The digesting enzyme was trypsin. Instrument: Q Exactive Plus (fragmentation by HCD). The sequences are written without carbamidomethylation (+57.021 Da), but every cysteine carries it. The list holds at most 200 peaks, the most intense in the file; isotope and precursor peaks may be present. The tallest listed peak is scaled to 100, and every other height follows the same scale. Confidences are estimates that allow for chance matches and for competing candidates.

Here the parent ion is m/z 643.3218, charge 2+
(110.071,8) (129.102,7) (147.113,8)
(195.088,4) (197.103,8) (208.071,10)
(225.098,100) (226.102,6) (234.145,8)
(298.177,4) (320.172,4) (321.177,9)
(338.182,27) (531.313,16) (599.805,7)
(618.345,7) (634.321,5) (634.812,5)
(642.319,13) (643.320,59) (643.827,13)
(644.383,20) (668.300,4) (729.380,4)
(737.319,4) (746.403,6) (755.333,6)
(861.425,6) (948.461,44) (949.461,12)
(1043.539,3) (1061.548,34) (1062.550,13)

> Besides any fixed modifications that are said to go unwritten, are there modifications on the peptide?
No, nothing to report.

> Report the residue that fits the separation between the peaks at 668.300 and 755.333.
The gap comes to 87.033. The residue that fits is serine (S), residue mass 87.032.

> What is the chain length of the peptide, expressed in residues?
12 residues long.

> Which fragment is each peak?
147.113 is y1 +K; 234.145 is y2 +S; 321.177 is y3 +S; 531.313 is y5 +PL; 618.345 is y6 +S; 746.403 is y7 +Q; 861.425 is y8 +D; 948.461 is y9 +S; 1061.548 is y10 +I; 599.805 is y11^2 +H; 225.098 is b2 +SH; 338.182 is b3 +I; 668.300 is b6 +SDQ; 755.333 is b7 +S; 129.102 is y1-18; 729.380 is y7-17; 1043.539 is y10-18; 320.172 is b3-18; 737.319 is b7-18; 197.103 is a2; 634.321 is precursor-18^2; 634.812 is precursor-17^2; 643.320 is precursor^2; 298.177 is internal SPL; 110.071 is immonium H; 226.102 is b2 13C; 643.827 is precursor^2 13C; 949.461 is y9 13C; 1062.550 is y10 13C

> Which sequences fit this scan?
* SHISDQSPLSSK | 99%

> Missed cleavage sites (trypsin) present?
No missed cleavages.

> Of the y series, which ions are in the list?
y1, y2, y3, y5, y6, y7, y8, y9, y10 and y11.